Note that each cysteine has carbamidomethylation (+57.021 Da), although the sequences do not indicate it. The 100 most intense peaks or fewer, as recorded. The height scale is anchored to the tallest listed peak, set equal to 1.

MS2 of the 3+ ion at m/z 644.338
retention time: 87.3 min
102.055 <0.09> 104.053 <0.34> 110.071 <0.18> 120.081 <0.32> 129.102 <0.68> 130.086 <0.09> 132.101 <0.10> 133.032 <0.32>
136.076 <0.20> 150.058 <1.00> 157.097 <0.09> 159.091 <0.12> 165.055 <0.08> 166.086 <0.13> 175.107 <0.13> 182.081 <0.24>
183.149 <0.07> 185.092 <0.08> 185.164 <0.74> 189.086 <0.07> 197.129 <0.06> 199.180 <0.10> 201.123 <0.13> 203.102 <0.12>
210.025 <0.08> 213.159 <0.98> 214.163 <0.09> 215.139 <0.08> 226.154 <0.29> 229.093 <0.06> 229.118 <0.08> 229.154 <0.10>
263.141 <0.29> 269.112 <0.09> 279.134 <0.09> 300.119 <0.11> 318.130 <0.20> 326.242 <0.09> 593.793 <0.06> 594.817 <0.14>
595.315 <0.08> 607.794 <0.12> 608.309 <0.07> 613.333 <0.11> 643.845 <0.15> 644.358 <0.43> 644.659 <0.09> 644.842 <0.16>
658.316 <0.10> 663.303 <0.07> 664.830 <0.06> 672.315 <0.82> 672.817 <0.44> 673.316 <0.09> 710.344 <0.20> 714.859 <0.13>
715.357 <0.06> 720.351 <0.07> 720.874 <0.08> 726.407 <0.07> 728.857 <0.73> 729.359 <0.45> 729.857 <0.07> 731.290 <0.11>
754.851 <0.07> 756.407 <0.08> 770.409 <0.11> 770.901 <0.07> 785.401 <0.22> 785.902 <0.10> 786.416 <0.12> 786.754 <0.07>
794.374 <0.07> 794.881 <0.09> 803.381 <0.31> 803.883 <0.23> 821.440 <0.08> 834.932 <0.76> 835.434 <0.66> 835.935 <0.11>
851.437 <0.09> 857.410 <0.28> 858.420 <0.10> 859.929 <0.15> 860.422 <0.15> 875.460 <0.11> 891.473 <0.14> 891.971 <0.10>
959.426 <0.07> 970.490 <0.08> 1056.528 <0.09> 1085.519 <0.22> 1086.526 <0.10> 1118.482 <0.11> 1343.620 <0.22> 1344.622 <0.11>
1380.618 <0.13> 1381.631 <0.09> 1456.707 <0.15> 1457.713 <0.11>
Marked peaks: 150.058 y1 +M; 263.141 y2 +L; 875.460 y7; 1380.618 y11; 754.851 y12++ +K; 803.381 y13++ +P; 859.929 y14++ +L; 213.159 b2 +VL; 326.242 b3 +L; 1056.528 b9; 720.874 b12++ +VRE; 770.409 b13++ +V; 834.932 b14++ +E; 891.473 b15++ +L; 794.374 y13-H2O++; 185.164 a2; 102.055 E immonium; 104.053 M immonium; 214.163 b2 M+1; 794.881 y13-H2O++ M+1; 803.883 y13++ M+1; 835.434 b14++ M+1; 835.935 b14++ M+2; 891.971 b15++ M+1; 1381.631 y11 M+1
Candidates:
#1 VLLPKTECDVREVELM - 0.99
Mods: only the fixed ones | Chemical formula: C83H143N21O27S2 | Matched intensity: 37% | Bond coverage: 9 of 15 | Precursor neutral mass: 1929.992 Da | Cleavage: one end was not made by the enzyme | Stretches of unproven order: V1-L2, T6-D9, V10-E12

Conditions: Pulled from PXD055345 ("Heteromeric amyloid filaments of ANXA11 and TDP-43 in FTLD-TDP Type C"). Origin (species): Homo sapiens. Experimental condition: material: prefrontal cortex, sarkosyl-insoluble filament extract; clinical group: FTLD-TDP type C; extract: sarkosyl-insoluble, chymotrypsin digest; fraction: 4. Cleavage enzyme: chymotrypsin. Spectra from Q Exactive Plus, fragmentation method HCD.